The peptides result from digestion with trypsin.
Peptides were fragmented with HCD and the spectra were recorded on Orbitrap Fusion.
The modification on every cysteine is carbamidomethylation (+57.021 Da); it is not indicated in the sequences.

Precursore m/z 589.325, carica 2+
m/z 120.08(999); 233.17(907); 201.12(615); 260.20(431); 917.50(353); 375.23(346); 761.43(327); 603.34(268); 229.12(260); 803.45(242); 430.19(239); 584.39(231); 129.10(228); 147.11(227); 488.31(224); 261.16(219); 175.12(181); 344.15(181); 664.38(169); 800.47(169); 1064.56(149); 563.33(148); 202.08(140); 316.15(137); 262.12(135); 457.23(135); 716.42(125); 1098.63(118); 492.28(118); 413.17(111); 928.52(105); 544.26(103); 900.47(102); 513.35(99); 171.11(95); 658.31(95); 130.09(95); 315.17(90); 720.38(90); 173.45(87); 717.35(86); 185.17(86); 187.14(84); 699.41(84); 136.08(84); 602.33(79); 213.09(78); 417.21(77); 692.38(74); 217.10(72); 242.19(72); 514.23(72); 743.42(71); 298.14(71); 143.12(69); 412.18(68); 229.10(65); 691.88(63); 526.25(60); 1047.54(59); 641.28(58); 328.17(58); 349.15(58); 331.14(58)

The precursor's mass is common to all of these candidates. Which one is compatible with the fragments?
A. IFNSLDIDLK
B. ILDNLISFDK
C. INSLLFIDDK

The answer is A, IFNSLDIDLK.

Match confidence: very high, 99%
Matched peaks: 120.08 [imm. F], 129.10 [y1-H2O], 130.09 [y1-NH3], 147.11 [y1], 201.12 [SL internal], 202.08 [NS internal], 229.12 [LD internal], 233.17 [a2], 242.19 [y2-H2O], 260.20 [y2], 261.16 [b2], 262.12 [FN internal], 298.14 [SLD-H2O internal], 315.17 [NSL internal], 316.15 [SLD internal], 331.14 [FNS-H2O internal], 344.15 [DID internal], 349.15 [FNS internal], 375.23 [y3], 430.19 [NSLD internal], 457.23 [LDID internal], 488.31 [y4], 603.34 [y5], 716.42 [y6], 803.45 [y7], 900.47 [y8-NH3], 917.50 [y8], 1047.54 [y9-NH3], 1064.56 [y9]
Likely co-fragmented peptide: KVTYPMVADPTGFLAR/3 at m/z 589.32, with 175.12 [y1], 492.28 [b4], 563.33 [y5], 664.38 [y6], 720.38 [b6], 761.43 [y7]